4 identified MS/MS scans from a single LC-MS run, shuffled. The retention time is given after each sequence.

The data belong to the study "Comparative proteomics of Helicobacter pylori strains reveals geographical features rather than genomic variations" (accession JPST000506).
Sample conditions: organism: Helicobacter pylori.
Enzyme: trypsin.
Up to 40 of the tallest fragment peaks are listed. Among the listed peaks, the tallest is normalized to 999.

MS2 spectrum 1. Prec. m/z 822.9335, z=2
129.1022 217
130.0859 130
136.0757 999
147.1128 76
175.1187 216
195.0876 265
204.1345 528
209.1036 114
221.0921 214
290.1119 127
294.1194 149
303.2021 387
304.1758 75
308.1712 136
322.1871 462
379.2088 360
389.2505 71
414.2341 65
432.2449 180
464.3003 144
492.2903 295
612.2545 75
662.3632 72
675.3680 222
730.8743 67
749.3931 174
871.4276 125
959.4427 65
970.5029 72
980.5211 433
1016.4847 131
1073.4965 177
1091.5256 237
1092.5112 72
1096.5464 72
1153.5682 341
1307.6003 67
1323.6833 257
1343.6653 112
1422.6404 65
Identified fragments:
129.1022  y1-H2O+
130.0859  y1-NH3+
136.0757  immonium Y
147.1128  y1+
195.0876  int(HG)
204.1345  y2+
209.1036  int(AH)
303.2021  y3+
304.1758  b3-H2O+
308.1712  int(HGI)
322.1871  b3+
379.2088  b4+
414.2341  y4-H2O+
432.2449  y4+
464.3003  a5+
492.2903  b5+
675.3680  y7+
730.8743  y14++
871.4276  b8+
970.5029  b9+
1096.5464  b11-H2O+
1153.5682  y11+
1323.6833  y13+
Top hit: IAHGISEYVGSVEVGK
How sure: 99%
Not ruled out: none found
RT (min): 36.5

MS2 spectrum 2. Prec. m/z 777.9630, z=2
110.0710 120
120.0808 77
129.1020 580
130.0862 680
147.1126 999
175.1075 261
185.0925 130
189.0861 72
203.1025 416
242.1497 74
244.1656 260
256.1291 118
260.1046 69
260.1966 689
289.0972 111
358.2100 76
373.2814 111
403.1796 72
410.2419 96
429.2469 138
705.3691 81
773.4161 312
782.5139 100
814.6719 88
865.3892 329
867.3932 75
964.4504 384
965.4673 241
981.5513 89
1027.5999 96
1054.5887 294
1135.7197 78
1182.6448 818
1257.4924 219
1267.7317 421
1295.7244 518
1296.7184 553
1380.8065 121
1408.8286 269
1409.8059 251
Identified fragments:
129.1020  y1-H2O+
130.0862  y1-NH3+
147.1126  y1+
175.1075  a2+
185.0925  b2-H2O+
203.1025  b2+
242.1497  int(LQ)
256.1291  b3-H2O+
260.1966  y2+
373.2814  y3+
403.1796  b4+
410.2419  int(PALQ)
773.4161  b7+
782.5139  y7+
1054.5887  b10+
1135.7197  y10-NH3+
1182.6448  b11+
1267.7317  a12+
1295.7244  b12+
1296.7184  b12+ isotope
1408.8286  b13+
Top hit: TTAETIRPALQIIK
How sure: 99%
Not ruled out: none found
RT (min): 36.9

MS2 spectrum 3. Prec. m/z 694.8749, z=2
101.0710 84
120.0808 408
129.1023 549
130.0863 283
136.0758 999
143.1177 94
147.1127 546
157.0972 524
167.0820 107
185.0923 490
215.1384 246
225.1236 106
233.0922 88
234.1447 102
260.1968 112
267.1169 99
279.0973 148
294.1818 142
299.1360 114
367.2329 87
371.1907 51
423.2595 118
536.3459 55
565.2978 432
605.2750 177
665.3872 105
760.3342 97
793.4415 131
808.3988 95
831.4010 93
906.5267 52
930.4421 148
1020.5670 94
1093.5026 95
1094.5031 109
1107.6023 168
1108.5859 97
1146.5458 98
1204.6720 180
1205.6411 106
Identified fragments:
101.0710  immonium Q
129.1023  y1-H2O+
130.0863  y1-NH3+
136.0758  immonium Y
147.1127  y1+
157.0972  a2+
167.0820  b2-H2O+
185.0923  b2+
260.1968  y2+
299.1360  int(PSN)
371.1907  int(IQE)
423.2595  y3+
536.3459  y4+
665.3872  y5+
793.4415  y6+
906.5267  y7+
1020.5670  y8+
1107.6023  y9+
Top hit: PSPSNIQELYLK
How sure: 99%
Not ruled out: none found
RT (min): 55.8

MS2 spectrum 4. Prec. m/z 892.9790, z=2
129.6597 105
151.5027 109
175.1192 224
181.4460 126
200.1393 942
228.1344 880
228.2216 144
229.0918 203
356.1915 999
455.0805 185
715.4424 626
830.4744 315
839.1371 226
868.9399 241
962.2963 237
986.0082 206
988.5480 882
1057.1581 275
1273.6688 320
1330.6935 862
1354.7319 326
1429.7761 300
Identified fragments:
175.1192  y1+
200.1393  a2+
228.1344  b2+
356.1915  b3+
715.4424  y6+
830.4744  y7+
988.5480  y9+
1273.6688  y12+
1330.6935  y13+
1429.7761  y14+
Top hit: NIQVGEGVSAN(+0.98)NTVLLR
How sure: 95%
Not ruled out: none found
RT (min): 84.5